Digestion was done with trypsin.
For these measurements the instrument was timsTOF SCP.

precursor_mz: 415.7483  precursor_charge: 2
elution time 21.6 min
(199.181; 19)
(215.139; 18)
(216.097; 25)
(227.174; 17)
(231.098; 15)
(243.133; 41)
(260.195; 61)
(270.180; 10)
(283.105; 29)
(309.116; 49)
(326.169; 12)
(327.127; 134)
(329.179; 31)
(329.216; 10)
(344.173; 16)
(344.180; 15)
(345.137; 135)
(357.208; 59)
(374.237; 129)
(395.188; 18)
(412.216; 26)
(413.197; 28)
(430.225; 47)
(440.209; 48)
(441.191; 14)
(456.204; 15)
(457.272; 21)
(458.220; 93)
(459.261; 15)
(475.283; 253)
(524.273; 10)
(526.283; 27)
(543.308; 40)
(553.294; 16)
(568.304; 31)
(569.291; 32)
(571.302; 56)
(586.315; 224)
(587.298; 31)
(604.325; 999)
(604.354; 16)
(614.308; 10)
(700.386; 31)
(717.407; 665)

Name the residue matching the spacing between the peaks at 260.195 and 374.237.
The gap is 114.042, which matches asparagine (N), residue mass 114.043.

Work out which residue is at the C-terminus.
K (lysine).

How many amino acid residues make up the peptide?
Length: 7 residues.

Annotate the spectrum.
y2 +LK 260.195; y3 +N 374.237; y4 +T 475.283; y5 +E 604.325; y6 +L 717.407; b2 +LL 227.174; b5 +ETN 571.302; y3-NH3 357.208; y4-H2O 457.272; y5-H2O 586.315; y5-NH3 587.298; y6-NH3 700.386; b5-H2O 553.294; a2 199.181; a5 543.308; int LE-CO 215.139; int TN 216.097; int LE 243.133; int LET-H2O 326.169; int ETN-H2O 327.127; int TNL 329.179; int LET 344.180; int ETN 345.137; int LETN 458.220

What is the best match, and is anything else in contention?
LLETNLK, 99%

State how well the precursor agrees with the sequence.
By calculation the m/z is 415.7527, which means an error of -10.7 ppm.

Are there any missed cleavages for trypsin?
Count: 0.

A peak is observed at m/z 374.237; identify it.
mz=374.237; ion=y3; description=the last 3 residues (NLK), charge 1+

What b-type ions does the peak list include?
b2 and b5.